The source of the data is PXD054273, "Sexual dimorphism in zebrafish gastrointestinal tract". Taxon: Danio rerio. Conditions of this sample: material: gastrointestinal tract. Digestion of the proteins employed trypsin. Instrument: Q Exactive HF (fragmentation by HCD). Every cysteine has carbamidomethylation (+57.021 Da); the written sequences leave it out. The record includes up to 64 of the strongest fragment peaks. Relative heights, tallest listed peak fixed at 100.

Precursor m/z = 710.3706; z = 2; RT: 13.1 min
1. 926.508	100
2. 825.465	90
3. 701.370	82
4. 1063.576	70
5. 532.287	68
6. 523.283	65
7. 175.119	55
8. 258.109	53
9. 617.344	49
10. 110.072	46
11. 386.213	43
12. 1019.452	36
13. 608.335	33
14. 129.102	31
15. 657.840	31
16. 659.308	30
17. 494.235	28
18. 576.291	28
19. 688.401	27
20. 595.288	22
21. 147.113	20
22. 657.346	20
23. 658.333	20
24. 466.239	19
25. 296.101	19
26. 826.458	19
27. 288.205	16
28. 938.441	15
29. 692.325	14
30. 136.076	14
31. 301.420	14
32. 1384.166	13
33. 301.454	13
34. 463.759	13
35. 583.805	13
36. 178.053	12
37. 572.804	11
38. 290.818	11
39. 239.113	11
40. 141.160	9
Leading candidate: ADAVHTHSEALLR
Confidence: 99%
Could also be: n/a
Modified residues: none | Chemical formula: C60H98N20O20 | Calculated monoisotopic mass: 1418.7266 Da | Explained intensity: 69% | Backbone bonds with an ion: 9 of 12 | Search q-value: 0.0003 | Protein match: Reticulon (rtn4b, Q4G5V0) | Neutral mass: 1418.727 Da | Stretches of unproven order: A1-D2, S8-A10
Assignments: 175.119 = y1, 288.205 = y2, 688.401 = y6, 825.465 = y7, 926.508 = y8, 463.759 = y8++, 1063.576 = y9, 532.287 = y9++, 617.344 = y11++, 258.109 = b3, 494.235 = b5, 595.288 = b6, 1019.452 = b10, 523.283 = y9-H2O++, 608.335 = y11-H2O++, 466.239 = a5, 701.370 = p-H2O++, 239.113 = int. HT, 110.072 = Imm-H